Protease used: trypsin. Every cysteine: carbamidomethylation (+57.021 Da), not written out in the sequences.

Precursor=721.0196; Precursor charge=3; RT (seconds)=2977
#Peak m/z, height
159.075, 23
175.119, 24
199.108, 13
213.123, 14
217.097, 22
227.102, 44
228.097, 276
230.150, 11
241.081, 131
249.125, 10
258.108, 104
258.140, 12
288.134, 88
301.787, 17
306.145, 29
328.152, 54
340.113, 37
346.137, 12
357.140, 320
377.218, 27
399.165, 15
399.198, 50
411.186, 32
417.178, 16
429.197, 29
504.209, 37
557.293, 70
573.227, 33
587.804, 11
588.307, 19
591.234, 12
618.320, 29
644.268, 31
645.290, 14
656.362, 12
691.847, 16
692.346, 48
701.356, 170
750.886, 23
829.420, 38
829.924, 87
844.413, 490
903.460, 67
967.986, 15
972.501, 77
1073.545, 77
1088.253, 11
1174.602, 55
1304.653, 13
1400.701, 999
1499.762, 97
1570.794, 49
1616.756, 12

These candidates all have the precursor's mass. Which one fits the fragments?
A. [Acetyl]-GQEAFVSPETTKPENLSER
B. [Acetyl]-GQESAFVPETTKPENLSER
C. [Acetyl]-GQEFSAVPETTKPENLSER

C

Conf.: 99%
Labelled peaks:
- y1, 175.119
- y5, 618.320
- y7, 844.413
- y8, 972.501
- y9, 1073.545
- y10, 1174.602
- y10²⁺, 587.804
- y12, 1400.701
- y13, 1499.762
- y14, 1570.794
- y15²⁺, 829.420
- b2, 228.097
- b3, 357.140
- b4, 504.209
- b5, 591.234
- y12-H2O²⁺, 691.847
- y12-NH3²⁺, 692.346
- b3-NH3, 340.113
- b5-H2O, 573.227
- b6-H2O, 644.268
- int SA, 159.075
- int PE-CO, 199.108
- int PE, 227.102
- int TK, 230.150
- int QE, 258.108
- int FSA-H2O, 288.134
- int FSA, 306.145
- int PET, 328.152
- int PETT, 429.197
- int PETTK, 557.293